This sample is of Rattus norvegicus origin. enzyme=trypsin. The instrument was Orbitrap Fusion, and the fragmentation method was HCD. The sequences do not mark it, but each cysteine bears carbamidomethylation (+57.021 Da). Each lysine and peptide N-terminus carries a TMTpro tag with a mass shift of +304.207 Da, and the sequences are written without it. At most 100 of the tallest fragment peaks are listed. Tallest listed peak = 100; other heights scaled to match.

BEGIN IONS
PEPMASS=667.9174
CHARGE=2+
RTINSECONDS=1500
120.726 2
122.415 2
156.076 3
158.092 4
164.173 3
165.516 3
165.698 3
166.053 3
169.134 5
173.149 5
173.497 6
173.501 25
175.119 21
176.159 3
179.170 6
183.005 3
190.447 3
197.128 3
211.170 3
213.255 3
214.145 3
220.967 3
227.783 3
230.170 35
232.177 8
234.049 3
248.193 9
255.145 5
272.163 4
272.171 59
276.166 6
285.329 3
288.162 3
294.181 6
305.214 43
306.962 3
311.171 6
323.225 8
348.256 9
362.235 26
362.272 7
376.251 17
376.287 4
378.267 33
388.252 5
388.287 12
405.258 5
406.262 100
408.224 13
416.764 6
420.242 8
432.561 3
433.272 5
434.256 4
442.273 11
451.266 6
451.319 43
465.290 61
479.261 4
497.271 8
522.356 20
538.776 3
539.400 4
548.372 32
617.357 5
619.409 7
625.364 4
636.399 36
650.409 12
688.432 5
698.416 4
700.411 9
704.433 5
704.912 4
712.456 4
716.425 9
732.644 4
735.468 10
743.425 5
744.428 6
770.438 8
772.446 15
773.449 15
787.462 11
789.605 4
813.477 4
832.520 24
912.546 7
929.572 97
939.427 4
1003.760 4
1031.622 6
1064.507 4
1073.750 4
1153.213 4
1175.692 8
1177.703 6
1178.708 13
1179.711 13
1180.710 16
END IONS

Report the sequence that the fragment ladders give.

Neutral mass 1333.820 Da (precursor m/z 667.9174, 2+).

Series: y; read from: C-terminus; start: water plus a proton (19.018):
y1 451.319: +432.301 = K(+304.21)
y2 522.356: +71.037 = A
y3 636.399: +114.043 = N
y4 735.468: +99.069 = V
y5 832.520: +97.052 = P
y6 929.572: +97.052 = P
Step from the final y ion to the whole peptide (MH+): 405.26 = T with the terminal +304.21

Stepping through the b ions from the N-terminus, beginning from a proton (1.007):
b1 406.262: +405.255 = T with the terminal +304.21
b 813.477: +407.215 = a gap, not read here
The gap from the last b ion to the whole peptide (MH+, less water) is 503.34, which corresponds to a gap that could be A + K(+304.21)

The spectrum is assigned to TPPVNAK, calculated mass 1333.821 Da.

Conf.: 98%
Annotation: PPV internal (294.181), tag ion (305.214), PVN internal (311.171), a(1) (378.267), b(1) (406.262), PPVN internal (408.224), y(5)²⁺ (416.764), y(1) (451.319), y(6)²⁺ (465.290), PPVNA internal (479.261), y(2) (522.356), y(3) (636.399), y(4) (735.468), b(5) (813.477), y(5) (832.520), y(6)-NH3 (912.546), y(6) (929.572)